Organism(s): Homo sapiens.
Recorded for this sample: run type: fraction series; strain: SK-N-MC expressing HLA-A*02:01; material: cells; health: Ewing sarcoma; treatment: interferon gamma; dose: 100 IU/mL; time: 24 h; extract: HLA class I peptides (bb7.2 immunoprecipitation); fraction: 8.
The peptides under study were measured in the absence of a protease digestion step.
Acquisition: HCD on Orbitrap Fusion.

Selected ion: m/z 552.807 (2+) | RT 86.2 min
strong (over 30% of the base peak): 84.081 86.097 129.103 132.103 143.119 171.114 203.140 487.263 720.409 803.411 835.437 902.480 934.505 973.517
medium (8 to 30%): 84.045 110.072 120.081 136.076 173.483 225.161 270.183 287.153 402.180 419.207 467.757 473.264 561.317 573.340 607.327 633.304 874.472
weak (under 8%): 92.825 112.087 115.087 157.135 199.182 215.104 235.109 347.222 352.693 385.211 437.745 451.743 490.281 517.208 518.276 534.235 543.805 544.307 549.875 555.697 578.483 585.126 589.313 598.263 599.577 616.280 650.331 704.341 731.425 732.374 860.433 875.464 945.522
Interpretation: GLVDFRDVAL, 99%
PTMs: none | Molecular formula: C50H81N13O15 | Theoretical neutral mass: 1103.5975 Da | Intensity explained: 73% | Backbone bonds with an ion: 7 of 9 | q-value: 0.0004 | Protein match: Lysophospholipid acyltransferase LPCAT4 (LPCAT4, Q643R3) | Residues whose order the peaks leave open: G1-L2, R6-D7
Marked peaks:
  86.097 imm. L/I
  112.087 imm. R-NH3
  120.081 imm. F
  132.103 y1
  143.119 a2
  171.114 b2
  203.140 y2
  215.104 int. VD
  270.183 b3
  385.211 b4
  419.207 int. DFR
  451.743 b8++
  467.757 y8++
  487.263 b9++
  518.276 int. VDFR
  534.235 int. DFRD
  543.805 parent-H2O++
  544.307 parent-H2O++ iso1
  573.340 y5
  720.409 y6
  803.411 b7
  835.437 y7
  902.480 b8
  934.505 y8
  945.522 a9
  973.517 b9